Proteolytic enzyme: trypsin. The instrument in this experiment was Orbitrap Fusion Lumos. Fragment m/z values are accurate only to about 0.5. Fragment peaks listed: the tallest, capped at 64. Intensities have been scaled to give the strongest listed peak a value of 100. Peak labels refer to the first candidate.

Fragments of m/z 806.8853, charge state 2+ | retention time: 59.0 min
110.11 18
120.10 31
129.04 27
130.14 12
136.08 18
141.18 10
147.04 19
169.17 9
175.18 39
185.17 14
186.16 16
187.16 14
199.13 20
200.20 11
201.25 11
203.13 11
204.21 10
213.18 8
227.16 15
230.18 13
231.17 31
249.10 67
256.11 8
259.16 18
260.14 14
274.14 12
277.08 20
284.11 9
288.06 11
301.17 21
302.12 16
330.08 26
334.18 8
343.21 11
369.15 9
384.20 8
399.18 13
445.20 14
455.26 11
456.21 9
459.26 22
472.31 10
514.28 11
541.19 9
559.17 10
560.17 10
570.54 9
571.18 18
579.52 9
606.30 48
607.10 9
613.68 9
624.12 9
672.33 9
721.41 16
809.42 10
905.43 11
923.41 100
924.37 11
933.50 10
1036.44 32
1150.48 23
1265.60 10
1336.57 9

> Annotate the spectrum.
175.18 y1 +R
274.14 y2 +V
459.26 y3 +K[Carbamidomethyl]
606.30 y4 +F
721.41 y5 +D
923.41 y7 +DS
1036.44 y8 +L
1150.48 y9 +N
1265.60 y10 +D
1336.57 y11 +A
277.08 b2 +EF
256.11 y2-H2O
905.43 y7-H2O
259.16 b2-H2O
330.08 b3-H2O
445.20 b4-H2O
559.17 b5-H2O
672.33 b6-H2O
249.10 a2
120.10 imm F
607.10 y4 iso1
924.37 y7 iso1

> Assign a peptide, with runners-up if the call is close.
EFADNLDSDFK[Carbamidomethyl]VR
P(correct): 90%
Lower-ranked matches: -

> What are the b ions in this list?
b2.